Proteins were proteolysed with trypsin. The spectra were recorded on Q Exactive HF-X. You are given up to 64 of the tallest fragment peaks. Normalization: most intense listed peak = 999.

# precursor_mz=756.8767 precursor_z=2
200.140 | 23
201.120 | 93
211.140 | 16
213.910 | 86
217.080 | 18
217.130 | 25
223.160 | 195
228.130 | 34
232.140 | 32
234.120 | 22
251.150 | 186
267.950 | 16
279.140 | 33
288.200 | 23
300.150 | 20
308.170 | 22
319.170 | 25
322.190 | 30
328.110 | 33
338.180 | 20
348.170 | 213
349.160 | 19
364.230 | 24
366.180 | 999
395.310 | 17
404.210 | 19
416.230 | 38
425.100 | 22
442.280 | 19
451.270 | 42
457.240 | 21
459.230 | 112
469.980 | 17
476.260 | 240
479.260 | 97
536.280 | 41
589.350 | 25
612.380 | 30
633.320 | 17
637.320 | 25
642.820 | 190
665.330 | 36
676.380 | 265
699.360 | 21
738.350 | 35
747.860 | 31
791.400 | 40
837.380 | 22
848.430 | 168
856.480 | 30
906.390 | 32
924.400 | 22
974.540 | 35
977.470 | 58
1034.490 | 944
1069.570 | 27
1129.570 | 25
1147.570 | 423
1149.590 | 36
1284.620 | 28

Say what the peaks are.
232.14 = y2 +GR | 476.26 = y4 +PF | 589.35 = y5 +I | 676.38 = y6 +S | 791.40 = y7 +D | 848.43 = y8 +G | 977.47 = y9 +E | 1034.49 = y10 +G | 1147.57 = y11 +I | 1284.62 = y12 +H | 642.82 = y12++ | 699.36 = y13++ +L | 366.18 = b3 +DLH | 479.26 = b4 +I | 536.28 = b5 +G | 665.33 = b6 +E | 837.38 = b8 +GD | 924.40 = b9 +S | 459.23 = y4-NH3 | 1129.57 = y11-H2O | 348.17 = b3-H2O | 906.39 = b9-H2O | 201.12 = a2 | 338.18 = a3 | 747.86 = precursor-H2O++ | 251.15 = internal LH | 308.17 = internal HIG

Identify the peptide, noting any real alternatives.
DLHIGEGDSIPFGR
How sure: 0.99

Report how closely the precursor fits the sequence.
That is an error of +1.3 ppm, since the calculated m/z is 756.8757.

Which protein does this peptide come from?
Persulfide dioxygenase ETHE1, mitochondrial (Ethe1, A6J903), residues 111 to 124.